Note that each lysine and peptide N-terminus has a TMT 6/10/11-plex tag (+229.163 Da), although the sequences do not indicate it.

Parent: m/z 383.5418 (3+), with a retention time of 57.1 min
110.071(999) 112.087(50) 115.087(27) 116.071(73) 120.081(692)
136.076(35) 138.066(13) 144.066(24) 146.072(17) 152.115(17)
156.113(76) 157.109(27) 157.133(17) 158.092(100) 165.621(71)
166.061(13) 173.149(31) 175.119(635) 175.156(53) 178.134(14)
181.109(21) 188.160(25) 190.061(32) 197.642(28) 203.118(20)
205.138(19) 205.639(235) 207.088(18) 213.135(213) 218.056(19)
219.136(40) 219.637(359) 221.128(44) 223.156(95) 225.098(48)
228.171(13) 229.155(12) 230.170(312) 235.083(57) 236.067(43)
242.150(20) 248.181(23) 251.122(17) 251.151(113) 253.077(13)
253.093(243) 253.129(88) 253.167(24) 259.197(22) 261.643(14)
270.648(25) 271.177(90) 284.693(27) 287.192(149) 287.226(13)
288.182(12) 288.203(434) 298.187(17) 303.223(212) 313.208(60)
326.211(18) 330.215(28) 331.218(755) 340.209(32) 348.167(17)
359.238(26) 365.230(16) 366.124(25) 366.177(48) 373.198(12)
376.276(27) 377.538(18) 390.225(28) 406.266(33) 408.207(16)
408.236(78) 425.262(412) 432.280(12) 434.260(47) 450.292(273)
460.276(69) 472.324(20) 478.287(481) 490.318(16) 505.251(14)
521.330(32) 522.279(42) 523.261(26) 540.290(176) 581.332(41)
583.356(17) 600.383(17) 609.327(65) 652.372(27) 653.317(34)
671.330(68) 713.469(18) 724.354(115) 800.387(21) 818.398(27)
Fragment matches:
  175.119 y1 +R
  288.203 y2 +L
  425.262 y3 +H
  213.135 y3^2+
  540.290 y4 +D
  270.648 y4^2+
  671.330 y5 +M
  818.398 y6 +F
  331.218 b1 +T
  478.287 b2 +F
  609.327 b3 +M
  724.354 b4 +D
  157.109 y1-H2O
  158.092 y1-NH3
  271.177 y2-NH3
  408.236 y3-NH3
  522.279 y4-H2O
  523.261 y4-NH3
  261.643 y4-H2O^2+
  653.317 y5-H2O
  800.387 y6-H2O
  460.276 b2-H2O
  303.223 a1
  450.292 a2
  581.332 a3
  377.538 prec-H2O^3+
  223.156 internal HL-CO
  225.098 internal DH-CO
  251.151 internal HL
  253.093 internal DH
  366.177 internal DHL
  110.071 imm. H
  112.087 imm. R-NH3
  120.081 imm. F
  230.170 tag ion
Suggested sequence: TFMDHLR, 99%
Mods: only the fixed ones
Calculated mass: 1147.6011 Da
Precursor mass error: +2.1 ppm
Cleavages seen: 6 of 6
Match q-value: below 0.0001
Organism: Homo sapiens
Measured neutral mass: 1147.604 Da
Order taken from the database: none

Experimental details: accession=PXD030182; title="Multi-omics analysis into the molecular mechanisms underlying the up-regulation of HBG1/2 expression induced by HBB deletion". The sample under study is from Homo sapiens. The study asks how homozygous knockout of HBB in the human erythroid progenitor cell line HUDEP2 leads to up-regulation of HBG1/2 (fetal globin). Wild-type and HBB-knockout cells (three biological replicates each) were compared by ATAC-seq, RNA-seq, TMT-labelled proteomics and TiO2-enriched phosphoproteomics. The sample: strain: HUDEP2; material: cells; mixed conditions: wild type and HBB knockout. Proteins were cut into peptides with trypsin. Run on LTQ Orbitrap, fragmented with HCD.